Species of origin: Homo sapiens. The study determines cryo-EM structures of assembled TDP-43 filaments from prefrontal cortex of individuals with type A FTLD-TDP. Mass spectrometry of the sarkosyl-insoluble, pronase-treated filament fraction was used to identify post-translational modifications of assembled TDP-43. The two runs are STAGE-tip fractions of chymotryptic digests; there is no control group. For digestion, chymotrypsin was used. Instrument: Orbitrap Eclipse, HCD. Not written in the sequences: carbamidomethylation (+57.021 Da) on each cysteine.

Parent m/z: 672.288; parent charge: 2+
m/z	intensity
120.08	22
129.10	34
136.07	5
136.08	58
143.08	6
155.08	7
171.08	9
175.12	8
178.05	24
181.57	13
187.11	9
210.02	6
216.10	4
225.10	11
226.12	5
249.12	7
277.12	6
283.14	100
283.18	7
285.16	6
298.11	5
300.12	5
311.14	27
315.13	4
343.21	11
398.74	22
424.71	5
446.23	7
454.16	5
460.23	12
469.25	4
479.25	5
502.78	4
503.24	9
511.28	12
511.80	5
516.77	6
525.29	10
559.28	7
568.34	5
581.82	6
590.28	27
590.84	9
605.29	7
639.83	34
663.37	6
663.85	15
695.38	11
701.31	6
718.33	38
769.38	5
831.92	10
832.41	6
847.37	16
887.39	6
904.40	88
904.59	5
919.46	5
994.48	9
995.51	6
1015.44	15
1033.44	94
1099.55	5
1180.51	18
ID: YFEGEQSCRPA
ID confidence: 0.99
Modified residues: only the fixed ones
Share of listed intensity explained: 58%
Bonds covered: 9 of 10
Protein match: Ras-specific guanine nucleotide-releasing factor 2 (RASGRF2, O14827)
Observed mass: 1342.561 Da
Residues whose order the peaks leave open: P10-A11
Peak assignments: 187.11 y2; 343.21 y3; 503.24 y4; 590.28 y5; 718.33 y6; 847.37 y7; 904.40 y8; 1033.44 y9; 1180.51 y10; 311.14 b2; 701.31 y6-17; 1015.44 y9-18; 283.14 a2; 216.10 int. QS; 249.12 int. FE-28; 277.12 int. FE; 315.13 int. GEQ; 120.08 imm(F); 136.08 imm(Y)